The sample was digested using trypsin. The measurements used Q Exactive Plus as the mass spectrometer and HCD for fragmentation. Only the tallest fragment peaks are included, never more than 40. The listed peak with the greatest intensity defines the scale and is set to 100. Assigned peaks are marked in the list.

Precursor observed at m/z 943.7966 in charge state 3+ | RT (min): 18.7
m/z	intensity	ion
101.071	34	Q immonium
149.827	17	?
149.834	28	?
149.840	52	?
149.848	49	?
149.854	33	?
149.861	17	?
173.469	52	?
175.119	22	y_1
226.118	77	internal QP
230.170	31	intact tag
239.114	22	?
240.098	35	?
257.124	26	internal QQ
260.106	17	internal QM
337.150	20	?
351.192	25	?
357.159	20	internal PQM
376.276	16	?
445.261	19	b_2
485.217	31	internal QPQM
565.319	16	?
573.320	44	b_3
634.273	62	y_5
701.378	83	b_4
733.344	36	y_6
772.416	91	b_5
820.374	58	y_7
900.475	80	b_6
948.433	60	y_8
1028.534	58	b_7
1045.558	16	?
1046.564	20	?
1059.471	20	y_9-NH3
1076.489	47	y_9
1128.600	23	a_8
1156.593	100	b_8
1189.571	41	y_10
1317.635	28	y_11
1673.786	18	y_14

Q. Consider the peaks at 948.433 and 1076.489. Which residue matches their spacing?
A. The observed gap, 128.056, agrees with the residue mass of glutamine (Q), 128.059.

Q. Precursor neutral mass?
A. Neutral mass: 2828.368 Da; formula: (m/z − 1.00728) × 3.

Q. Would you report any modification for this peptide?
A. Yes, list a TMT 6/10/11-plex tag on the N-terminus and carbamidomethylation on C21.

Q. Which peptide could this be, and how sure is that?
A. (tmt)-SQQQAQQQPQMQLQQSVGNQC(cam)R
Chance of being right: 0.99